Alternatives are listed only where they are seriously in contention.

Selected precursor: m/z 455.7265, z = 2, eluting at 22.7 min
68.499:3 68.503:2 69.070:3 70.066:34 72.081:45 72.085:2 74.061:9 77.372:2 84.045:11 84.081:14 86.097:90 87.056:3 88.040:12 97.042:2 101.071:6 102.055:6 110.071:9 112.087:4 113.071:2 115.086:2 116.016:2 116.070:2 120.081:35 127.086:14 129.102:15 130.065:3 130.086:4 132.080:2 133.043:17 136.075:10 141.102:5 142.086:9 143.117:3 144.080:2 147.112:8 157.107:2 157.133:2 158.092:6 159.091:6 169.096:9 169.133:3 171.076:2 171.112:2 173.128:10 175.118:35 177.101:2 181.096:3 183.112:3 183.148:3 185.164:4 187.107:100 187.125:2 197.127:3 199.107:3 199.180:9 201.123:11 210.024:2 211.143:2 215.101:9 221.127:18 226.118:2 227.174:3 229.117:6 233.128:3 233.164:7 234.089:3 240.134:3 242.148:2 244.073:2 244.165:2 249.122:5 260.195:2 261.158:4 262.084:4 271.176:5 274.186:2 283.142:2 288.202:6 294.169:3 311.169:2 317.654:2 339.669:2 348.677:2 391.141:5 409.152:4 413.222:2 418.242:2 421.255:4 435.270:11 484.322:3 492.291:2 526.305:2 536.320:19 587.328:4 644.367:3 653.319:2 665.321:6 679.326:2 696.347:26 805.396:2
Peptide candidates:
1. DVC[Carbamidomethyl]TFLR: 0.98
Mods: carbamidomethylation on C3
Elemental formula: C39H63N11O12S
Theoretical neutral mass: 909.4378 Da
Precursor mass error: +0.7 ppm
Taxon: Homo sapiens
Residues whose order the peaks leave open: D1-V2
Fragment matches:
m/z 72.081: imm(V)
m/z 74.061: imm(T)
m/z 86.097: imm(L/I)
m/z 88.040: a1
m/z 112.087: imm(R-NH3)
m/z 120.081: imm(F)
m/z 133.043: imm(C(cam))
m/z 157.107: y1-H2O
m/z 158.092: y1-NH3
m/z 175.118: y1
m/z 187.107: a2
m/z 215.101: b2
m/z 221.127: int TF-CO
m/z 233.164: int FL-CO
m/z 234.089: int C[Carbamidomethyl]T-CO
m/z 244.073: int C[Carbamidomethyl]T-H2O
m/z 249.122: int TF
m/z 261.158: int FL
m/z 262.084: int C[Carbamidomethyl]T
m/z 271.176: y2-NH3
m/z 288.202: y2
m/z 339.669: y5-H2O++
m/z 348.677: y5++
m/z 391.141: int C[Carbamidomethyl]TF-H2O
m/z 409.152: int C[Carbamidomethyl]TF
m/z 418.242: y3-NH3
m/z 435.270: y3
m/z 536.320: y4
m/z 679.326: y5-NH3
m/z 696.347: y5

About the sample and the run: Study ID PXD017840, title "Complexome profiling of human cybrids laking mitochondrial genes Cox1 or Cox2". The analysed material came from Homo sapiens. Complexome profiling asks how mitochondrial respiratory chain complexes and supercomplexes depend on each other structurally. Experimental condition: run type: fraction series; strain: 143B osteosarcoma-derived cybrid; genotype: lacking mitochondrial MT-CO1 (Cox1); extract: blue-native gel slice, in-gel tryptic digest; fraction: 32. enzyme=trypsin. Spectra from Q Exactive, fragmentation method HCD.